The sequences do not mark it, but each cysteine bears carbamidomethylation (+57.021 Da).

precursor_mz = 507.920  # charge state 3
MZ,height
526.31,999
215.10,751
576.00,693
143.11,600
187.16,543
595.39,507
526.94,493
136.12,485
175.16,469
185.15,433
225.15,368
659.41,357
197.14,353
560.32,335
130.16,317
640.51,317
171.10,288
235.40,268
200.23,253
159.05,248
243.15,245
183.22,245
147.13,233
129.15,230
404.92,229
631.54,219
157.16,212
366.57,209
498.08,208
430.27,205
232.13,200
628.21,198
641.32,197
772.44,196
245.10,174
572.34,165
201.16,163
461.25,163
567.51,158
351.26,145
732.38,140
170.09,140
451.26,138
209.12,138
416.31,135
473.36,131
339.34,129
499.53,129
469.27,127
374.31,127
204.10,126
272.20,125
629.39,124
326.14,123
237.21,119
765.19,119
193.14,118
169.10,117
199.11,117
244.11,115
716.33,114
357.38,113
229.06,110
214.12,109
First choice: ELEVGGEYQWRR
Chance of being right: 99%
Mods: none; Formula: C67H100N20O21; Calculated mass: 1520.7372 Da; Matched intensity: 31%; Bonds covered: 6 of 11
Peak identities: 175.16 is y1 | 469.27 is y6++ | 498.08 is y7++ | 526.31 is y8++ | 576.00 is y9++ | 640.51 is y10++ | 243.15 is b2 | 225.15 is b2-H2O | 215.10 is a2 | 136.12 is imm Y | 159.05 is imm W

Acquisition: The sample was obtained from Mycolicibacterium smegmatis. The sample: material: whole cells; medium: Middlebrook 7H9; time: mid-exponential phase (OD600 0.8); genotype: wild type. The enzyme used for digestion was trypsin. Recorded on Orbitrap Fusion. The fragment scans are low resolution (about ±0.5 m/z).